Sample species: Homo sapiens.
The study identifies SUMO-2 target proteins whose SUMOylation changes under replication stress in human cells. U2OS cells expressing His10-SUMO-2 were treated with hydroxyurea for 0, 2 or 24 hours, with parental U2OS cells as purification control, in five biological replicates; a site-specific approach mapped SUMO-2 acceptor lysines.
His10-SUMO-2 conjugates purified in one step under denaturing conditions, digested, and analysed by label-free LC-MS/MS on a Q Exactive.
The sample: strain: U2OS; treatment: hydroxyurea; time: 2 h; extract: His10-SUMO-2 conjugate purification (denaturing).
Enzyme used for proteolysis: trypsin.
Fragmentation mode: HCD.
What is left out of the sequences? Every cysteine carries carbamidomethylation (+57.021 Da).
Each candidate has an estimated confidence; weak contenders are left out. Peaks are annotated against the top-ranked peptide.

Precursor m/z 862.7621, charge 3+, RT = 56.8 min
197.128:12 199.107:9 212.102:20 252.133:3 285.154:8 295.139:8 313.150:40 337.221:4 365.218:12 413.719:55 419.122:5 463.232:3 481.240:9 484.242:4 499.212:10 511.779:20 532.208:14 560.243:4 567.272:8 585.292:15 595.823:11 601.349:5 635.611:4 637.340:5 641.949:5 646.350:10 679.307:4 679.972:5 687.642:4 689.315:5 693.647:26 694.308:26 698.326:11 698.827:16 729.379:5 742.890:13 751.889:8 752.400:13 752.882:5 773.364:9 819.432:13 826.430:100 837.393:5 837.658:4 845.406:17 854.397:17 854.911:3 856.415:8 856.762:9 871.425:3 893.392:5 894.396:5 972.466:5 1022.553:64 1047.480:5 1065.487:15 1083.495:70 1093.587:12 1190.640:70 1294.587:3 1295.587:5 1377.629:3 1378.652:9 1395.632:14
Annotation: y7 = 729.38; y8 = 826.43; y8^2+ = 413.72; y10 = 1022.55; y10^2+ = 511.78; y11 = 1093.59; y12 = 1190.64; y12^2+ = 595.82; y13^2+ = 646.35; y15^2+ = 751.89; b2 = 199.11; b5 = 484.24; b6 = 585.29; b9 = 854.40; b11 = 1083.50; b13 = 1294.59; b14 = 1395.63; y13-H2O^2+ = 637.34; y15-H2O^2+ = 742.89; b6-H2O = 567.27; b11-H2O = 1065.49; b14-H2O = 1377.63; parent-H2O^3+ = 856.42; parent-NH3^3+ = 856.76; PV internal = 197.13; PN internal = 212.10; PNT-H2O internal = 295.14; PNT internal = 313.15; PAPV internal = 365.22; PNTPA internal = 481.24; PGDTQ internal = 499.21; b13 13C = 1295.59
Peptide matches:
1. TPTPSTPGDTQPNTPAPVPPAEDGIK isolated at M+1 [strong, 90%]
Modified residues: none; Chemical formula: C112H177N29O41; Calculated mass: 2584.2657 Da; Matched intensity: 72%; Organism: Homo sapiens